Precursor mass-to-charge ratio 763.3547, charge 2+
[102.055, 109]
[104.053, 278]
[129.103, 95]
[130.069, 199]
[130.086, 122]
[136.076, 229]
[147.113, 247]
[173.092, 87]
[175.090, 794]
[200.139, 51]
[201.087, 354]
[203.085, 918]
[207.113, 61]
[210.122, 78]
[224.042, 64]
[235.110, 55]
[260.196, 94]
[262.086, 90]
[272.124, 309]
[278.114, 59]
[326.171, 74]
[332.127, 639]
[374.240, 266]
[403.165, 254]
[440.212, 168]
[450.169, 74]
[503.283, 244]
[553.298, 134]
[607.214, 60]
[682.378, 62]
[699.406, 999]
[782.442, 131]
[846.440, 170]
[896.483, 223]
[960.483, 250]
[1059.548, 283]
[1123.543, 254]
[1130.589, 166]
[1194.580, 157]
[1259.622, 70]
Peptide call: MAEAYNM[Oxidation]PVENIK (0.99)
Modified residues: oxidation on M7 | Theoretical neutral mass: 1524.6953 Da | Mass error: -0.3 ppm | Intensity explained: 94% | Source protein: Trigger factor (tig, P80698) | Location: 386-398 | Observed mass: 1524.695 Da | Residues whose order the peaks leave open: M1-A2, P8-V9
Identified fragments:
mz,ion
147.11,y1
260.20,y2
374.24,y3
503.28,y4
699.41,y6
846.44,y7
960.48,y8
1123.54,y9
1194.58,y10
203.09,b2
332.13,b3
403.17,b4
129.10,y1-H2O
130.09,y1-NH3
682.38,y6-NH3
782.44,y7-CH4SO
896.48,y8-CH4SO
1059.55,y9-CH4SO
1130.59,y10-CH4SO
1259.62,y11-CH4SO
175.09,a2
173.09,int. AE-CO
201.09,int. AE
207.11,int. AY-CO
235.11,int. AY
262.09,int. NM[Oxidation]
272.12,int. AEA
278.11,int. YN
326.17,int. PVE
440.21,int. PVEN
553.30,int. PVENI
102.06,immonium E
104.05,immonium M
136.08,immonium Y

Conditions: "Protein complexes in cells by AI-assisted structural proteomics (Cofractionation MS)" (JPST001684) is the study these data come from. Taxonomy: Bacillus subtilis subsp. subtilis str. 168. Sample conditions: strain: 168. Enzyme used for proteolysis: trypsin. Instrument for these spectra: Q Exactive.